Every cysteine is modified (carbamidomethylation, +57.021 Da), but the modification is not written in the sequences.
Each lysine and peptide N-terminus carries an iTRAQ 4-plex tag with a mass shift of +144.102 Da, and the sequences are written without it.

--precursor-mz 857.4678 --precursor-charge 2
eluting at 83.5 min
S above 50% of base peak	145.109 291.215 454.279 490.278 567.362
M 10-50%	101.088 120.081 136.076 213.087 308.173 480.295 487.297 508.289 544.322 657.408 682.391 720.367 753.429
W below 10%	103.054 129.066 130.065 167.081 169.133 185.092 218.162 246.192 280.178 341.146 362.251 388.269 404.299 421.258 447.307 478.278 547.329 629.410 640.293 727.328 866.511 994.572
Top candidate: YISPDQLADLYK (prob. 0.99)
Mass error: -1.1 ppm; Bonds covered: 10 of 11; Source protein: Alpha-enolase (ENO1, P06733); Protein positions: 270-281; Order not fixed by the main ion series: P4-D5
Assigned peaks: y1 at 291.215 | y2 at 454.279 | y3 at 567.362 | y4 at 682.391 | y5 at 753.429 | y6 at 866.511 | y7 at 994.572 | b1 at 308.173 | b2 at 421.258 | b3 at 508.289 | b5 at 720.367 | b3-H2O at 490.278 | a1 at 280.178 | a3 at 480.295 | SP-H2O internal at 167.081 | SP internal at 185.092 | PD internal at 213.087 | PDQ internal at 341.146 | PDQLAD internal at 640.293 | imm. Y at 136.076 | whole tag at 145.109

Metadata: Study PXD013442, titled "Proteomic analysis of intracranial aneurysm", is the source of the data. The material is from Homo sapiens. Conditions of this sample: material: brain vessel tissue; groups in itraq mix: control and three intracranial aneurysm subgroups (pooled). The sample was digested using trypsin. Acquisition: HCD on LTQ Orbitrap.